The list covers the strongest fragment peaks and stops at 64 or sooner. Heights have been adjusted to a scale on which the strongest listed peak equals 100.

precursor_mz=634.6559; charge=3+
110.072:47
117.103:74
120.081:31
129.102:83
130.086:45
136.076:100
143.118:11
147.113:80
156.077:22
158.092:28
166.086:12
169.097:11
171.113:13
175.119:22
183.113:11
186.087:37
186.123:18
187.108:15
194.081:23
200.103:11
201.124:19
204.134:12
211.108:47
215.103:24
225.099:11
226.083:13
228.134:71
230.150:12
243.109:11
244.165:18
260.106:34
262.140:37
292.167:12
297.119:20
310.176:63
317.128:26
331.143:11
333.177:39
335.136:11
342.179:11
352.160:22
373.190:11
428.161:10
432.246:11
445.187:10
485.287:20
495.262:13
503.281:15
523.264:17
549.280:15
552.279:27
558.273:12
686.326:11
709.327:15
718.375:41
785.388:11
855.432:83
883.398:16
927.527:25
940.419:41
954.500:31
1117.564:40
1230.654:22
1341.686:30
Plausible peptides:
#1 VQNAMQLYVHSQAVADK - confident
Modifications: none; Precursor mass error: -0.3 ppm; Share of listed intensity explained: 60%; Neutral mass: 1900.946 Da; Order taken from the database: V1-Q2, A4-Q6, S11-Q12
Peak identities:
y1 +K	147.113
y2 +D	262.140
y3 +A	333.177
y4 +V	432.246
y5 +A	503.281
y7 +SQ	718.375
y8 +H	855.432
y9 +V	954.500
y10 +Y	1117.564
y11 +L	1230.654
b2 +VQ	228.134
b3 +N	342.179
y1-H2O	129.102
y1-NH3	130.086
y12-NH3	1341.686
b2-NH3	211.108
int(AV-CO)	143.118
int(NA-CO)	158.092
int(AV)	171.113
int(NA)	186.087
int(QA)	200.103
int(HS)	225.099
int(QN)	243.109
int(MQ)	260.106
int(NAM)	317.128
int(AMQ)	331.143
int(MQL)	373.190
int(QNAM)	445.187
immonium H	110.072
immonium Y	136.076

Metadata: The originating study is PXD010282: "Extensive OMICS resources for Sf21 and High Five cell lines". Species in the dataset: Spodoptera frugiperda and Trichoplusia ni. Recorded for this sample: strain: Sf21; material: cells; extract: tryptic peptides, high pH reversed-phase prefractionated; method: MaxQuant Andromeda peak list, HCD FTMS. The protease used was trypsin. Fragments with a clear isotope pattern were recalculated as singly charged ions.